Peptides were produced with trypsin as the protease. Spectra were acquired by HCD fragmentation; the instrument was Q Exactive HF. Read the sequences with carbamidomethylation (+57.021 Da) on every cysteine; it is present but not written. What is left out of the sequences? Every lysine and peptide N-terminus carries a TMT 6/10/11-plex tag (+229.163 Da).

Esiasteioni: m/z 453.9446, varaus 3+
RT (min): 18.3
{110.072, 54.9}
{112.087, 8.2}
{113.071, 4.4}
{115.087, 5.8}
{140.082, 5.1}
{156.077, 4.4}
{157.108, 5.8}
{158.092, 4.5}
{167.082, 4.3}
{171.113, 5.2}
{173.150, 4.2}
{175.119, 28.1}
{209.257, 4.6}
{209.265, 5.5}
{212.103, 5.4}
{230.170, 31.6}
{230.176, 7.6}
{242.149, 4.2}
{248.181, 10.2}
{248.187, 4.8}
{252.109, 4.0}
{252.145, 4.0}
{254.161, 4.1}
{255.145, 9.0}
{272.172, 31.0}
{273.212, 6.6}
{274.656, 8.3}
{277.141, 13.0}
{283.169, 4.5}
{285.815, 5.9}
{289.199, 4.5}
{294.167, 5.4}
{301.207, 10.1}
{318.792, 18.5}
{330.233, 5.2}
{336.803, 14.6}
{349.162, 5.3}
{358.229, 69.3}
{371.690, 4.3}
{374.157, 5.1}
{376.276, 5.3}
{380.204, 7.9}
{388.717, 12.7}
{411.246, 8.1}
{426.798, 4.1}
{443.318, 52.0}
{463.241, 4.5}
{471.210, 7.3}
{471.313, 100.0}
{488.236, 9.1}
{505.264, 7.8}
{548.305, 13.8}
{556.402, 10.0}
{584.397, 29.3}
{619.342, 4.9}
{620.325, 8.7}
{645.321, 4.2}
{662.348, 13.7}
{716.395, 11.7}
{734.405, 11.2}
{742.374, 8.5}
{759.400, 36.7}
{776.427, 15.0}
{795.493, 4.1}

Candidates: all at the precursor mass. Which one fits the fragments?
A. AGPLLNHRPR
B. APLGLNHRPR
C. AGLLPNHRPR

C = AGLLPNHRPR.

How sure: very high
Assigned peaks:
b(3): 471.313
b(2): 358.229
imm. H: 110.072
a(3): 443.318
y(6)-NH3: 759.400
whole tag: 230.170
y(2): 272.172
b(4): 584.397
y(1): 175.119
y(6): 776.427
y(4)-NH3: 548.305
y(5)-NH3: 662.348
y(6)++: 388.717
b(1): 301.207
a(4): 556.402
y(2)-NH3: 255.145
y(4)-NH3++: 274.656
imm. R-NH3: 112.087
y(3)-NH3: 411.246
y(6)-NH3++: 380.204
int(PNHR): 505.264
a(1): 273.212
y(1)-H2O: 157.108
int(PN): 212.103
int(HR): 294.167
int(PNH): 349.162
int(GL): 171.113
a(2): 330.233
y(4)++: 283.169
y(1)-NH3: 158.092
y(2)-H2O: 254.161
b(6): 795.493
int(NH): 252.109